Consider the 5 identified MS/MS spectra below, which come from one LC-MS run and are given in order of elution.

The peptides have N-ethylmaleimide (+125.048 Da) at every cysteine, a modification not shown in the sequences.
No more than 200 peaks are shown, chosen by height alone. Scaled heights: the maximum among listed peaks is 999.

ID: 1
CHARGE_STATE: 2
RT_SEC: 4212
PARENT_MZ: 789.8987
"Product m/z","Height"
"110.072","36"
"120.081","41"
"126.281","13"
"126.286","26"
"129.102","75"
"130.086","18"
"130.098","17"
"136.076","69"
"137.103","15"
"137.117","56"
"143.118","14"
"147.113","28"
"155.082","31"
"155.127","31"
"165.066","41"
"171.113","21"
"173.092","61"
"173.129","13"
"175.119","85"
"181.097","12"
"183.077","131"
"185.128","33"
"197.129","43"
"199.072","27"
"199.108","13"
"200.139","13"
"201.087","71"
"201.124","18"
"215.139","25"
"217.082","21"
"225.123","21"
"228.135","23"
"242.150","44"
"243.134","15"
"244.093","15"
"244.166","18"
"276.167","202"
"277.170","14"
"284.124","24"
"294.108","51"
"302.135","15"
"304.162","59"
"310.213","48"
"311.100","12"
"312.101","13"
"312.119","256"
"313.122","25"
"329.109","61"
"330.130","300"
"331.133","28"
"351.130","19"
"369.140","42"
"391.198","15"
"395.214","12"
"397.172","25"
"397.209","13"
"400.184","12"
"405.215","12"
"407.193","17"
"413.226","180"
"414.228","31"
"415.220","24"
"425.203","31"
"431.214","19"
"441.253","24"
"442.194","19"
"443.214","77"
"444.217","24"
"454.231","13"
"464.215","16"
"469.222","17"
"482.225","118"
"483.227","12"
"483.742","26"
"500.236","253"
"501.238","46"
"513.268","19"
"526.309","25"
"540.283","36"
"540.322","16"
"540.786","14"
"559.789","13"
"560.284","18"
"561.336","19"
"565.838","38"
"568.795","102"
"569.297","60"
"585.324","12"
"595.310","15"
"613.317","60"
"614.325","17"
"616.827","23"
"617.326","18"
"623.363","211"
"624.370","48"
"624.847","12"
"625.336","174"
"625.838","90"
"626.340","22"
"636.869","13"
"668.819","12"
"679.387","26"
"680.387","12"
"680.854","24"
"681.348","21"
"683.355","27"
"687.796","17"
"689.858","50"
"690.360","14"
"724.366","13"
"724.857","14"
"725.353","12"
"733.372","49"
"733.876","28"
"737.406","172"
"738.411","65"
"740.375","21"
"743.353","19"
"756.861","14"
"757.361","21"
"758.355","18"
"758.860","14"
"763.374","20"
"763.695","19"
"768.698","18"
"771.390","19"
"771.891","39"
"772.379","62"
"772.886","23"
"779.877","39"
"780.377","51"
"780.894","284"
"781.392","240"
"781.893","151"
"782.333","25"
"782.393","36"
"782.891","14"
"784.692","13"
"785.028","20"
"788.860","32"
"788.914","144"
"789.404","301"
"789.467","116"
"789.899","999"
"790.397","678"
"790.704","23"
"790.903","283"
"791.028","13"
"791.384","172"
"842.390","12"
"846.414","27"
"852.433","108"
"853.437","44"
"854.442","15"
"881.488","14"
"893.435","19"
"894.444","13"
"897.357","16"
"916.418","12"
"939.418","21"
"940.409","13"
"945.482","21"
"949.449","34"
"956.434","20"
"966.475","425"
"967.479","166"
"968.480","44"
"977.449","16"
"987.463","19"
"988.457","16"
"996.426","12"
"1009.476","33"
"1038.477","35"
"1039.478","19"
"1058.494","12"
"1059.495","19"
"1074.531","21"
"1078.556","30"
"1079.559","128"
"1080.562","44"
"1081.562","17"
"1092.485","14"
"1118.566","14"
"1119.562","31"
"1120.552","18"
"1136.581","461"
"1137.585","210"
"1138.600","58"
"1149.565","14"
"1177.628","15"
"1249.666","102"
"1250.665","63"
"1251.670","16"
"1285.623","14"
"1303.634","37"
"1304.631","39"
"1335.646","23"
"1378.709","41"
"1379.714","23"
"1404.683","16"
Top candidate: (+42.01)-ASELGINDNPIHTR
Posterior probability: 85%
Alternatives: none of these, probability 15%
Assigned peaks:
110.072  imm. H
143.118  internal-LG-CO
171.113  internal-LG
173.092  a2
175.119  y1
183.077  b2-H2O
199.072  internal-SE-H2O
200.139  internal-IN-CO
201.087  b2
215.139  internal-EL-CO
217.082  internal-SE
225.123  internal-EL-H2O
228.135  internal-IN
243.134  internal-EL
276.167  y2
277.170  y2+i
302.135  a3
312.119  b3-H2O
313.122  b3-H2O+i
330.130  b3
331.133  b3+i
395.214  y3-H2O
400.184  internal-GIND
413.226  y3
414.228  y3+i
415.220  a4
425.203  b4-H2O
443.214  b4
444.217  b4+i
482.225  b5-H2O
483.227  b5-H2O+i
483.742  y8²⁺
500.236  b5
501.238  b5+i
526.309  y4
540.283  y9²⁺
540.786  y9²⁺+i
559.789  y10-H2O²⁺
560.284  y10-NH3²⁺
568.795  y10²⁺
569.297  y10²⁺+i
585.324  a6
595.310  b6-H2O
613.317  b6
614.325  b6+i
616.827  y11-NH3²⁺
617.326  y11-NH3²⁺+i
623.363  y5
624.370  y5+i
625.336  y11²⁺
625.838  y11²⁺+i
626.340  y11²⁺+2i
680.854  y12-H2O²⁺
689.858  y12²⁺
690.360  y12²⁺+i
724.366  y13-H2O²⁺
724.857  y13-NH3²⁺
725.353  y13-NH3²⁺+i
733.372  y13²⁺
733.876  y13²⁺+i
737.406  y6
738.411  y6+i
780.894  precursor-H2O²⁺
781.392  precursor-H2O²⁺+i
781.893  precursor-H2O²⁺+2i
782.393  precursor-H2O²⁺+3i
789.899  precursor²⁺
790.397  precursor²⁺+i
790.903  precursor²⁺+2i
842.390  b8
852.433  y7
853.437  y7+i
854.442  y7+2i
949.449  y8-NH3
956.434  b9
966.475  y8
967.479  y8+i
968.480  y8+2i
1079.559  y9
1080.562  y9+i
1081.562  y9+2i
1118.566  y10-H2O
1119.562  y10-NH3
1136.581  y10
1137.585  y10+i
1249.666  y11
1250.665  y11+i
1251.670  y11+2i
1285.623  b12-H2O
1303.634  b12
1304.631  b12+i
1378.709  y12
1379.714  y12+i
1404.683  b13

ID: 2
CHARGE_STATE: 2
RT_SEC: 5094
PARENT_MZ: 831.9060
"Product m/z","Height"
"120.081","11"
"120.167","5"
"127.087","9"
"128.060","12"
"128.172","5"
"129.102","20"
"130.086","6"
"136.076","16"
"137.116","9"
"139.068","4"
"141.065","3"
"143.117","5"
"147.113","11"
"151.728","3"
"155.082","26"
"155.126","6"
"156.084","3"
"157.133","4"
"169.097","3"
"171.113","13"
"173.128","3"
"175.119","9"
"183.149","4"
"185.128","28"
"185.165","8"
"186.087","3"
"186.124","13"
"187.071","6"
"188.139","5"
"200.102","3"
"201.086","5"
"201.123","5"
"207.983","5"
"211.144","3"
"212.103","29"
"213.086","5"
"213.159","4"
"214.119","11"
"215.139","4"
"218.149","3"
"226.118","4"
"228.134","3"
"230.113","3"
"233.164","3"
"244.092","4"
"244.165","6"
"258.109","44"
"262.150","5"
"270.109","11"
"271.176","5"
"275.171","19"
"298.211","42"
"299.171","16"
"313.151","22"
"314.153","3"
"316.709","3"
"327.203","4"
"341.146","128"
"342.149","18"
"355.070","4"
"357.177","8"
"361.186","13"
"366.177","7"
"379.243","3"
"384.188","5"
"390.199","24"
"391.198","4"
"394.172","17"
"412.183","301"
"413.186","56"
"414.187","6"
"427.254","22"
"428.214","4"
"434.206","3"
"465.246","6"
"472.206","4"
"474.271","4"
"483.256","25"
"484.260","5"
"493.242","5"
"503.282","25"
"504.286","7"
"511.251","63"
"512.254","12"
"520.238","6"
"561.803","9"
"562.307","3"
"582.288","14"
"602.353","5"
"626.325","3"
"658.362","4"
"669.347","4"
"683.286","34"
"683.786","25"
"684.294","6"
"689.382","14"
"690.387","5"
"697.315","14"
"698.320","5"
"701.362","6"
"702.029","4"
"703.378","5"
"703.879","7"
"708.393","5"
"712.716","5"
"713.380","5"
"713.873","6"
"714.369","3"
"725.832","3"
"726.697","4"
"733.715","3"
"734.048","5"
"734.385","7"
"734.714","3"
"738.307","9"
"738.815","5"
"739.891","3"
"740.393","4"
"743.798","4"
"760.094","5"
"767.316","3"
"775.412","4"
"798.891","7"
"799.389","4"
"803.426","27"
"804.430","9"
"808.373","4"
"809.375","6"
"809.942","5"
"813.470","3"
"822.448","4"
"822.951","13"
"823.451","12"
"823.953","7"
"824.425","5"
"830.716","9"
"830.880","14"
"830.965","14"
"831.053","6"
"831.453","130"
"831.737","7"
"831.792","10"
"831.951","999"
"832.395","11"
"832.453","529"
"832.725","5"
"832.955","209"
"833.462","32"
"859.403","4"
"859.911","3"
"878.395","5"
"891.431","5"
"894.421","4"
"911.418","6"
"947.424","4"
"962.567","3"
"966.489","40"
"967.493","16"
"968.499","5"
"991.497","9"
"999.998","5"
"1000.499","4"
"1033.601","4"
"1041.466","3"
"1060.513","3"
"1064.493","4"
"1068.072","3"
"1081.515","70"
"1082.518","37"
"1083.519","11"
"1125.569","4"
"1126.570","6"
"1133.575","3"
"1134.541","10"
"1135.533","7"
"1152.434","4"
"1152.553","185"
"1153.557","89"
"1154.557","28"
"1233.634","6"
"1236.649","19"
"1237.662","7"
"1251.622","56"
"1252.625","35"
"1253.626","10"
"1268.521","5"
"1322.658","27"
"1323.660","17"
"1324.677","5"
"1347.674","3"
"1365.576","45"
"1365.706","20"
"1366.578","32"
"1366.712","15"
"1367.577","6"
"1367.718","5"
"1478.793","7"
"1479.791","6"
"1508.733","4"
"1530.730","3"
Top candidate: (+26.02)-AGGEAVADYNSVIDGAK
Posterior probability: 90%
Assigned peaks:
127.087  a2
129.102  y1-H2O
130.086  y1-NH3
136.076  imm. Y
143.117  internal-AV-CO
147.113  y1
155.082  b2
156.084  b2+i
171.113  internal-AV
185.165  internal-VI-CO
187.071  internal-GE
201.086  internal-EA
201.123  y2-NH3
212.103  b3
213.159  internal-VI
218.149  y2
244.092  internal-GGE
258.109  internal-GEA
275.171  y3
313.151  a4
314.153  a4+i
341.146  b4
342.149  b4+i
357.177  internal-GEAV
384.188  a5
390.199  y4
394.172  b5-H2O
412.183  b5
413.186  b5+i
414.187  b5+2i
483.256  a6
484.260  a6+i
493.242  b6-H2O
503.282  y5
504.286  y5+i
511.251  b6
512.254  b6+i
582.288  b7
602.353  y6
689.382  y7
690.387  y7+i
697.315  b8
698.320  b8+i
803.426  y8
804.430  y8+i
966.489  y9
967.493  y9+i
968.499  y9+2i
1064.493  y10-NH3
1081.515  y10
1082.518  y10+i
1083.519  y10+2i
1134.541  y11-H2O
1152.553  y11
1153.557  y11+i
1154.557  y11+2i
1251.622  y12
1252.625  y12+i
1253.626  y12+2i
1322.658  y13
1323.660  y13+i
1508.733  y15

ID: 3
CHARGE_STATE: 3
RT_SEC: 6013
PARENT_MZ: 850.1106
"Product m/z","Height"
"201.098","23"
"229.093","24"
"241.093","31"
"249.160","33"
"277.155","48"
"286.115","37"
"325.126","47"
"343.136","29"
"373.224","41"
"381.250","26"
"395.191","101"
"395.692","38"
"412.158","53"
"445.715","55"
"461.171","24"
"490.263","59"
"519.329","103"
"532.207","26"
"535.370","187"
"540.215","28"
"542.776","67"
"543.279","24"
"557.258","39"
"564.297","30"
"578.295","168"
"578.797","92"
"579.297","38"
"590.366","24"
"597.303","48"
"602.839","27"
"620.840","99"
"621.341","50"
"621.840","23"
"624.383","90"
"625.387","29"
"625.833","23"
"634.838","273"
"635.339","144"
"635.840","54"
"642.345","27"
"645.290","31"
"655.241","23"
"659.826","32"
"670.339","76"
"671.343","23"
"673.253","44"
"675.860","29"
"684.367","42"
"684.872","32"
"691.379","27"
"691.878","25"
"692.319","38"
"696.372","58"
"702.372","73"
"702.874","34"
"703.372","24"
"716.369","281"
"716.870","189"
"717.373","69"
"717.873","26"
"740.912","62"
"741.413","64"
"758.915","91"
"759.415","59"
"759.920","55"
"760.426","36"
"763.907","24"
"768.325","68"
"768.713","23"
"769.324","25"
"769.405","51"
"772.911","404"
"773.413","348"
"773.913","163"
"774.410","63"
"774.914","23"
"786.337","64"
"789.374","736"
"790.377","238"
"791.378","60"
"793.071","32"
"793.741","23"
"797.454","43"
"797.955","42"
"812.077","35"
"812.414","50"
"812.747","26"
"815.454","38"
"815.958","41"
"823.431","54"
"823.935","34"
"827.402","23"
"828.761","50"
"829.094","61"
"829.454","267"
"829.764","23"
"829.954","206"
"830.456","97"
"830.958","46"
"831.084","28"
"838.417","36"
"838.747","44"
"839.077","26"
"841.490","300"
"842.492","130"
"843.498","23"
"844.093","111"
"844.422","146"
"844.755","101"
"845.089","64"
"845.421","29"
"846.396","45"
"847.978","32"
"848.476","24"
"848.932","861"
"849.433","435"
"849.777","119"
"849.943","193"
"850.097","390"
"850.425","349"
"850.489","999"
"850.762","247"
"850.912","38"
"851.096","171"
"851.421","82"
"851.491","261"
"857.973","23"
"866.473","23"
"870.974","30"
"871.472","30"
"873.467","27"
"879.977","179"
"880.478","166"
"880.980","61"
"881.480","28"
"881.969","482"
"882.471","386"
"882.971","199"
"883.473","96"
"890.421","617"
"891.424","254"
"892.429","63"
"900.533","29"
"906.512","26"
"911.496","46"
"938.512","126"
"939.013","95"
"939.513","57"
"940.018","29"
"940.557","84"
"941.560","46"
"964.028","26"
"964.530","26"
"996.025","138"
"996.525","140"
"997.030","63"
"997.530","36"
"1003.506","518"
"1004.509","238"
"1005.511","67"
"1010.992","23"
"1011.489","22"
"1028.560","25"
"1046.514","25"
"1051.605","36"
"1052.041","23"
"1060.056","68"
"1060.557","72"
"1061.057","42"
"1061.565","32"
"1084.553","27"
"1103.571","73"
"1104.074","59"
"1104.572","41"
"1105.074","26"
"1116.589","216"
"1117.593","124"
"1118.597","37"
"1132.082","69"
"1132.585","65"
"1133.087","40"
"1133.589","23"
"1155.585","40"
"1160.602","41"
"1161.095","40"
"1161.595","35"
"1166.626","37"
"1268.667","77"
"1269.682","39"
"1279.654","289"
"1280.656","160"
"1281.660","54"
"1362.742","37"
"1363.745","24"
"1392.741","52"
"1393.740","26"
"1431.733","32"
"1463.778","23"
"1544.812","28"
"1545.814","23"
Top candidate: KREPLPTM(+15.99)DAIYLITPSDESVR as its M+1 isotope
Posterior probability: 99%
Assigned peaks:
249.160  internal-IY-CO
277.155  internal-IY
395.191  y7²⁺
395.692  y7²⁺+i
445.715  y8²⁺
461.171  internal-PTM(+15.99)D
490.263  y4
532.207  internal-PTM(+15.99)DA
542.776  b9²⁺
543.279  b9²⁺+i
578.295  b10²⁺
578.797  b10²⁺+i
579.297  b10²⁺+2i
624.383  b5
625.387  b5+i
625.833  b11-H2O²⁺
634.838  b11²⁺
635.339  b11²⁺+i
635.840  b11²⁺+2i
645.290  internal-PTM(+15.99)DAI
692.319  y6
716.369  b12²⁺
716.870  b12²⁺+i
717.373  b12²⁺+2i
717.873  b12²⁺+3i
763.907  b13-H2O²⁺
772.911  b13²⁺
773.413  b13²⁺+i
773.913  b13²⁺+2i
774.410  b13²⁺+3i
789.374  y7
790.377  y7+i
791.378  y7+2i
829.454  b14²⁺
829.954  b14²⁺+i
830.456  b14²⁺+2i
830.958  b14²⁺+3i
844.093  precursor-NH3³⁺
844.422  precursor-NH3³⁺+i
844.755  precursor-NH3³⁺+2i
845.089  precursor-NH3³⁺+3i
849.777  precursor³⁺
870.974  b15-H2O²⁺
871.472  b15-H2O²⁺+i
879.977  b15²⁺
880.478  b15²⁺+i
880.980  b15²⁺+2i
881.480  b15²⁺+3i
890.421  y8
891.424  y8+i
892.429  y8+2i
1003.506  y9
1004.509  y9+i
1005.511  y9+2i
1084.553  b9
1116.589  y10
1117.593  y10+i
1118.597  y10+2i
1155.585  b10
1268.667  b11
1269.682  b11+i
1279.654  y11
1280.656  y11+i
1281.660  y11+2i
1392.741  y12
1393.740  y12+i
1431.733  b12
1463.778  y13
1544.812  b13
1545.814  b13+i

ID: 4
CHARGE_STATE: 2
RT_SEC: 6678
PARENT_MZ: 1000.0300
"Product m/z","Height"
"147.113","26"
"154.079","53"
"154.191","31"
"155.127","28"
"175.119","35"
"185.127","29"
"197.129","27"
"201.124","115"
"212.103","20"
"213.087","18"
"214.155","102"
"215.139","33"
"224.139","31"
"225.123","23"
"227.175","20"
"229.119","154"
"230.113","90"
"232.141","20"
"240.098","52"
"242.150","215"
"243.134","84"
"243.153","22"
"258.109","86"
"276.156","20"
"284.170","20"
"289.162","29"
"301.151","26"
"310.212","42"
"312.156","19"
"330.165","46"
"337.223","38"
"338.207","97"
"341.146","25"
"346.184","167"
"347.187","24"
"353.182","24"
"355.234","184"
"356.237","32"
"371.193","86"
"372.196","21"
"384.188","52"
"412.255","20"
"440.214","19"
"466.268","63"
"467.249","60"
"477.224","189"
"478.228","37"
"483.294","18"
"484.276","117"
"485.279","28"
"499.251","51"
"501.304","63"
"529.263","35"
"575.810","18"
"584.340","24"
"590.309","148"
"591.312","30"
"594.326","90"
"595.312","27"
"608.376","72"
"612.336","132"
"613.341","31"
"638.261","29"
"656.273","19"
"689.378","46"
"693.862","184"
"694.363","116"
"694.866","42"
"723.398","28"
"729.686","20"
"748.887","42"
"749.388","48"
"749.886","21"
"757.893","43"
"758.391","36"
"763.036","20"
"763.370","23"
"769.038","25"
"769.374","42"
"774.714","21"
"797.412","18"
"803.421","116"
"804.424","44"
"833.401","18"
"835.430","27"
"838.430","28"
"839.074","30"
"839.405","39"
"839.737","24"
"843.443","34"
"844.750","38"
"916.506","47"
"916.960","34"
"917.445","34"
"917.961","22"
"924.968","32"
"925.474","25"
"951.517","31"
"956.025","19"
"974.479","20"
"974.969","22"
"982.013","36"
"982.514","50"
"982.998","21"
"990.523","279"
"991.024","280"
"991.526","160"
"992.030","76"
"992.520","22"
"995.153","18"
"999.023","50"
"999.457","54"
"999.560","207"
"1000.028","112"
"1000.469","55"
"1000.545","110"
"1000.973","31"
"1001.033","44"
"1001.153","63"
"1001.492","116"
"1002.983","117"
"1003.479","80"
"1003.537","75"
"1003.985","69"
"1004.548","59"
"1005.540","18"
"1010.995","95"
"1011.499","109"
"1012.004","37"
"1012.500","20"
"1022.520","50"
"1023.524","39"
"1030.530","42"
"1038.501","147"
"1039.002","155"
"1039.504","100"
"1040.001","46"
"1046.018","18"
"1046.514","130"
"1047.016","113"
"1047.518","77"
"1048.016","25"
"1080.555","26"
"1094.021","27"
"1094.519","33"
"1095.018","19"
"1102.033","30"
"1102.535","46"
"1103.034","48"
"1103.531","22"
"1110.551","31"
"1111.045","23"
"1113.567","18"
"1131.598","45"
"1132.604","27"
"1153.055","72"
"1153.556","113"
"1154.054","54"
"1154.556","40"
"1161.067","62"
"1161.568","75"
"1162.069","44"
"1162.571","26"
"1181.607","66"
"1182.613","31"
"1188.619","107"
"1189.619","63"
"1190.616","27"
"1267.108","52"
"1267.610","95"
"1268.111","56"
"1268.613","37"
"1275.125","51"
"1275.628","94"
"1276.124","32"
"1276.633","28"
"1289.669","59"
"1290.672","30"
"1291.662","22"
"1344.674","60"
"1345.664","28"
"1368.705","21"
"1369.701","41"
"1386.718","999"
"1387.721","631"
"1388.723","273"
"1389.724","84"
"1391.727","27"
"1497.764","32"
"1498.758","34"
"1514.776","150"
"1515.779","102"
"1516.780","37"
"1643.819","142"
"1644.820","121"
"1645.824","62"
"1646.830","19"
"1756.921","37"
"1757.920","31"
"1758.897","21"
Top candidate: QLIEQPTGQSINVIMGGGR as its M+1 isotope
Posterior probability: 99%
Assigned peaks:
175.119  y1
201.124  internal-SI
214.155  a2
215.139  internal-IE-CO
224.139  b2-H2O
225.123  b2-NH3
227.175  internal-LI
230.113  internal-EQ-CO
232.141  y2
240.098  internal-EQ-H2O
242.150  b2
243.134  internal-IE
243.153  b2+i
258.109  internal-EQ
289.162  y3
337.223  b3-H2O
338.207  b3-NH3
346.184  y4
347.187  y4+i
353.182  internal-IEQ-H2O
355.234  b3
356.237  b3+i
371.193  internal-IEQ
372.196  internal-IEQ+i
384.188  internal-QPTG
466.268  b4-H2O
467.249  b4-NH3
477.224  y5
478.228  y5+i
484.276  b4
485.279  b4+i
584.340  a5
590.309  y6
591.312  y6+i
594.326  b5-H2O
595.312  b5-NH3
612.336  b5
613.341  b5+i
689.378  y7
693.862  y14²⁺
694.363  y14²⁺+i
694.866  y14²⁺+2i
748.887  y15-H2O²⁺
749.388  y15-H2O²⁺+i
749.886  y15-H2O²⁺+2i
757.893  y15²⁺
758.391  y15²⁺+i
803.421  y8
804.424  y8+i
916.506  y9
990.523  precursor-H2O²⁺
991.024  precursor-H2O²⁺+i
991.526  precursor-H2O²⁺+2i
992.030  precursor-H2O²⁺+3i
1003.537  y10
1004.548  y10+i
1131.598  y11
1132.604  y11+i
1188.619  y12
1189.619  y12+i
1190.616  y12+2i
1289.669  y13
1290.672  y13+i
1368.705  y14-H2O
1369.701  y14-NH3
1386.718  y14
1387.721  y14+i
1388.723  y14+2i
1389.724  y14+3i
1391.727  b13-NH3
1514.776  y15
1515.779  y15+i
1516.780  y15+2i
1643.819  y16
1644.820  y16+i
1645.824  y16+2i
1646.830  y16+3i

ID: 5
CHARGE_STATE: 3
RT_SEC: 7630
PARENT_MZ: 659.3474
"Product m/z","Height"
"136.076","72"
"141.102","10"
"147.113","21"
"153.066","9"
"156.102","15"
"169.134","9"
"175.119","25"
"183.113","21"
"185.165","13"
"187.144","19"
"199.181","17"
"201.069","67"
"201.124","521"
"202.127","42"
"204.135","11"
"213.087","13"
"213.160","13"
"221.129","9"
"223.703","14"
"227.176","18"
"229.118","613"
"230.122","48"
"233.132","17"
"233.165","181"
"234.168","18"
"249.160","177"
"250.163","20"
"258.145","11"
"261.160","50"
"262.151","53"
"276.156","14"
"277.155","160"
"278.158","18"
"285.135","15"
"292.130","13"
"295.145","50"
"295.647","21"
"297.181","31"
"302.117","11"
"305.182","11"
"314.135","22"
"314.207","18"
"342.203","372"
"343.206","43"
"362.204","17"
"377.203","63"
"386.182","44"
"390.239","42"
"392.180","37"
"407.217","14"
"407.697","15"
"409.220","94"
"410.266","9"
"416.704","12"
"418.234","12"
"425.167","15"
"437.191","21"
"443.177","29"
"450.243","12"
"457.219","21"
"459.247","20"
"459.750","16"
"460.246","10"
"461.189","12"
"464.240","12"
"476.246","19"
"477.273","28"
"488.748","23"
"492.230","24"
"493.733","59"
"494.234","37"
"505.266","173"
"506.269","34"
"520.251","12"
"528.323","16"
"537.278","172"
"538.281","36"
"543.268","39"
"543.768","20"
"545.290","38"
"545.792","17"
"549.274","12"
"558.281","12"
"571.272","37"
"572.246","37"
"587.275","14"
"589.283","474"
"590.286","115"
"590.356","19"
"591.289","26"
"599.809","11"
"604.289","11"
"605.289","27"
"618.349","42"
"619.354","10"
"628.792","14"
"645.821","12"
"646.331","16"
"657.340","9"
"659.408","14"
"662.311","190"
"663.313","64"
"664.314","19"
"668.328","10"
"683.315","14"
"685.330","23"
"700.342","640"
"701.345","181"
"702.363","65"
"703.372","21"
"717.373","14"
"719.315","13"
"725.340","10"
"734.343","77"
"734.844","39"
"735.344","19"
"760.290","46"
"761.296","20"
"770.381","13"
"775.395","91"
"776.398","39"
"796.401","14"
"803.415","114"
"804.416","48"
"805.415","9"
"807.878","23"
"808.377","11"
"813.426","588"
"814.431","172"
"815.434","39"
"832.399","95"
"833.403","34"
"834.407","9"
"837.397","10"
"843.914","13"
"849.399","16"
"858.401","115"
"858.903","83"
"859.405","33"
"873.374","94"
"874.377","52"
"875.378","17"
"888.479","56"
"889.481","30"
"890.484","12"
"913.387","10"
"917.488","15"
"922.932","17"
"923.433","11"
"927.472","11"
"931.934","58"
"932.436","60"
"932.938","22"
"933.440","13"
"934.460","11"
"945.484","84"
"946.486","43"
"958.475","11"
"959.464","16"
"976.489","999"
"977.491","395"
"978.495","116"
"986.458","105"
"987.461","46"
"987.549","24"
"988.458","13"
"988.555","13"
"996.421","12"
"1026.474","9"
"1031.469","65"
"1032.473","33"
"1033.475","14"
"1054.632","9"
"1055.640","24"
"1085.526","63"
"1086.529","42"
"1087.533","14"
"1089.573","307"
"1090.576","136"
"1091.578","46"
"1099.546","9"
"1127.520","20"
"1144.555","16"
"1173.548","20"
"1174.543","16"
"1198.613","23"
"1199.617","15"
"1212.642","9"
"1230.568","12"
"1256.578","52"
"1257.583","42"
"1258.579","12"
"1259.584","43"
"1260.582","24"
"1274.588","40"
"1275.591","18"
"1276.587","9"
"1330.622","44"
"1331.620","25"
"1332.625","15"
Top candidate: GHFSDSEILVLLGENGTGK as its M+3 isotope
Posterior probability: 90%
Assigned peaks:
147.113  y1
204.135  y2
305.182  y3
362.204  y4
437.191  b8²⁺
476.246  y5
493.733  b9²⁺
494.234  b9²⁺+i
543.268  b10²⁺
543.768  b10²⁺+i
587.275  y6-H2O
599.809  b11²⁺
605.289  y6
662.311  y7
663.313  y7+i
664.314  y7+2i
760.290  b7
761.296  b7+i
775.395  y8
776.398  y8+i
873.374  b8
874.377  b8+i
875.378  b8+2i
888.479  y9
889.481  y9+i
890.484  y9+2i
986.458  b9
987.461  b9+i
987.549  y10
988.458  b9+2i
988.555  y10+i
1085.526  b10
1086.529  b10+i
1087.533  b10+2i
1198.613  b11
1199.617  b11+i

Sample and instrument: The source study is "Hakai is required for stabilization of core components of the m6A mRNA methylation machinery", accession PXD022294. The sample was sourced from Drosophila melanogaster. Experimental condition: strain: S2R+; material: cells; silac mix: Hakai knockdown (heavy) vs lacZ control knockdown (light), forward. Proteolytic enzyme: trypsin. For these measurements the instrument was Q Exactive Plus and fragmentation was done by HCD.